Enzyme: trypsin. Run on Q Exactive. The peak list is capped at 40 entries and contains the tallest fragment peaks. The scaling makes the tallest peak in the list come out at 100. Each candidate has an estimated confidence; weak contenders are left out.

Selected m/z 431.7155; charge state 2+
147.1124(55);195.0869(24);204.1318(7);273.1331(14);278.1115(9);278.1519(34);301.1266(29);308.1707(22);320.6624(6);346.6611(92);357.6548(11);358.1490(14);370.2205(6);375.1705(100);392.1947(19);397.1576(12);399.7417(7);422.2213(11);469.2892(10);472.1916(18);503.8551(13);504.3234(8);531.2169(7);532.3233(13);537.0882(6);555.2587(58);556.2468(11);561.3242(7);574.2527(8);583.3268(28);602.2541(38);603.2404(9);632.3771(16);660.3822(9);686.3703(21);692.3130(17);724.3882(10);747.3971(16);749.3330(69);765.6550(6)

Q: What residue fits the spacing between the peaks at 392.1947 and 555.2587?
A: Gap: 163.0640 | Match: tyrosine (Y) | Residue mass: 163.0633

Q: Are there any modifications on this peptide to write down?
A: Modifications to report: none.

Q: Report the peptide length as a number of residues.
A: A total of 7 residues.

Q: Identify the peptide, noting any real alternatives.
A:
* IGHYNMK: 99%

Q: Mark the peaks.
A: 147.1124 y1 | 195.0869 GH internal | 278.1115 YN internal | 278.1519 y2 | 308.1707 b3 | 346.6611 y5(2+) | 358.1490 GHY internal | 375.1705 y6(2+) | 392.1947 y3 | 472.1916 GHYN internal | 555.2587 y4 | 692.3130 y5 | 749.3330 y6
Another precursor seems to contribute: HYTEAIK [z=2] - 301.1266 b2 | 531.2169 b4 | 561.3242 y5 | 602.2541 b5 | 724.3882 y6